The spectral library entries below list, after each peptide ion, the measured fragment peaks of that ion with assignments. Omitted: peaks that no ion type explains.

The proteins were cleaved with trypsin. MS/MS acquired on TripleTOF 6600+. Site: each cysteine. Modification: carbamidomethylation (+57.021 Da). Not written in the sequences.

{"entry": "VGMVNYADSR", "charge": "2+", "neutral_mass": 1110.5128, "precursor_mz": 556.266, "ions": [[262.151, 14, "y2"], [430.201, 10, "y4-H2O"], [448.216, 14, "y4"], [611.283, 24, "y5"], [725.320, 100, "y6"], [824.388, 52, "y7"], [850.362, 14, "b8"], [1012.448, 29, "y9"]]}
P(correct): 0.99

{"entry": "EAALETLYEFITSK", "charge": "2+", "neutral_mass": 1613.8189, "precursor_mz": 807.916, "ions": [[173.093, 14, "a2"], [185.130, 8, "internal AL"], [201.089, 32, "b2"], [234.148, 17, "y2"], [254.113, 13, "b3-H2O"], [272.123, 46, "b3"], [335.195, 38, "y3"], [385.203, 16, "b4"], [448.276, 29, "y4"], [496.245, 11, "b5-H2O"], [514.253, 8, "b5"], [595.347, 12, "y5"], [597.298, 20, "b6-H2O"], [615.302, 20, "b6"], [706.367, 8, "y6-H2O"], [710.367, 18, "b7-H2O"], [724.388, 29, "y6"], [887.451, 100, "y7"], [1000.529, 49, "y8"], [1101.582, 93, "y9"], [1167.551, 6, "b10"], [1212.631, 11, "y10-H2O"], [1230.627, 100, "y10"], [1325.697, 8, "y11-H2O"], [1343.722, 32, "y11"], [1414.727, 17, "y12"]]}
P(correct): 0.99